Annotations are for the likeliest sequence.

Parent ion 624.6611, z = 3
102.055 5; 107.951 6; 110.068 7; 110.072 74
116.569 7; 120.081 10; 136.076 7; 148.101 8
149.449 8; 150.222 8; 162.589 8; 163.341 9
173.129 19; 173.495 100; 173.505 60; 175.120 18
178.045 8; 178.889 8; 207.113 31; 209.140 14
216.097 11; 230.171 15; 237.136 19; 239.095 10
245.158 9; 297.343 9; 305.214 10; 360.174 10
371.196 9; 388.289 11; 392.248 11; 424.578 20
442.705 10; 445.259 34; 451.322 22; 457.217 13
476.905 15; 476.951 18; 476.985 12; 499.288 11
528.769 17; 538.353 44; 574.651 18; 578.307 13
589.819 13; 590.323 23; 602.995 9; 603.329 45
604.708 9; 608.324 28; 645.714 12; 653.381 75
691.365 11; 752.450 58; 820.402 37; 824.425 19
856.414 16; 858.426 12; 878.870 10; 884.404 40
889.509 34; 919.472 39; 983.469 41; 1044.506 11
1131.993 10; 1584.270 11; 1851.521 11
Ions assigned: imm. E (102.055); imm. H (110.072); whole tag (305.214); b1 (392.248); y5^2 (445.259); y1 (451.322); y2 (538.353); precursor-CH4SO^3 (603.329); b3 (608.324); y3 (653.381); b4-CH4SO (691.365); y4 (752.450); b5-CH4SO (820.402); b5 (884.404); y5 (889.509); b6-CH4SO (919.472); b6 (983.469)
Candidate: [TMTpro]-SSEM[Oxidation]EVHVDSK[TMTpro] (firm)
PTMs: a TMTpro tag on the N-terminus, oxidation on M4 and a TMTpro tag on K11; Monoisotopic mass: 1870.9592 Da; Matched intensity: 45%; Cleavages seen: 8 of 10; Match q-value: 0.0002; From protein: Phosphatase and actin regulator 4 (Phactr4, Q501J7); Protein positions: 676-686; Order not fixed by the main ion series: S2-E3, M4-E5

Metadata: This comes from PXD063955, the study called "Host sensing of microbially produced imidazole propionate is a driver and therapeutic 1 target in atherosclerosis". Organism of origin: Mus musculus. The protease here was trypsin. How were the spectra acquired? On Orbitrap Fusion, using HCD.